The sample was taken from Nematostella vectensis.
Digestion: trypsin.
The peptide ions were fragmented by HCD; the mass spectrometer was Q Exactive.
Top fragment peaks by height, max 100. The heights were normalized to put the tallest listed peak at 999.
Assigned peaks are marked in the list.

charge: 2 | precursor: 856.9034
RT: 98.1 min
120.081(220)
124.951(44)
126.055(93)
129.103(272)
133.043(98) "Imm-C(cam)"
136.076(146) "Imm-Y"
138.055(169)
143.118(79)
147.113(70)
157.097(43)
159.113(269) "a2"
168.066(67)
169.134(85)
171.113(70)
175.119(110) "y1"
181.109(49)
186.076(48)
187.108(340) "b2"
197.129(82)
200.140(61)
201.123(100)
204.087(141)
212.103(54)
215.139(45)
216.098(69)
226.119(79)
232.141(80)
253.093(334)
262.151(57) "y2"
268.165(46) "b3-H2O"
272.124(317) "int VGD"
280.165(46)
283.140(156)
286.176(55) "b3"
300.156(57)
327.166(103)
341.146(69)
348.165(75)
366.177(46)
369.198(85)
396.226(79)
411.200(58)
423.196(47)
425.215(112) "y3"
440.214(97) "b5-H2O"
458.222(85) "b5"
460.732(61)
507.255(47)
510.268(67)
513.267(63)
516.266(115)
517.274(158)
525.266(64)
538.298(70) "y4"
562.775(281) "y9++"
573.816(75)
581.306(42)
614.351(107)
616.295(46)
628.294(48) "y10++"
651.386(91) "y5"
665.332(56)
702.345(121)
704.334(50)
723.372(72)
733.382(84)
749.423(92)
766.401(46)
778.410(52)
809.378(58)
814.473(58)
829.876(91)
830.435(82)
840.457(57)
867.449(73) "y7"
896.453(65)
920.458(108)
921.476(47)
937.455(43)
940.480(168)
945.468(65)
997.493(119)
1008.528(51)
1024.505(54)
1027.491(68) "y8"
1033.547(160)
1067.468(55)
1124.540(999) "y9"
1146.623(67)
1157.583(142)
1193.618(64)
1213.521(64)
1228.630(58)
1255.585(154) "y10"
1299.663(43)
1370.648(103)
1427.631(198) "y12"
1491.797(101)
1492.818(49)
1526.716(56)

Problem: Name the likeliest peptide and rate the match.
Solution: SVVGDMPC[Carbamidomethyl]TDILYSR
ID confidence: 99%
Other possibilities: nothing close

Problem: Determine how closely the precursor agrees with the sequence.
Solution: Calculated m/z 856.9027 implies an error of +0.8 ppm.

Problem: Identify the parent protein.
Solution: Phenazine biosynthesis-like domain-containing protein (NEMVEDRAFT_v1g234942, A7S540), residues 150 to 164.

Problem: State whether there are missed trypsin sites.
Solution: No missed cleavages.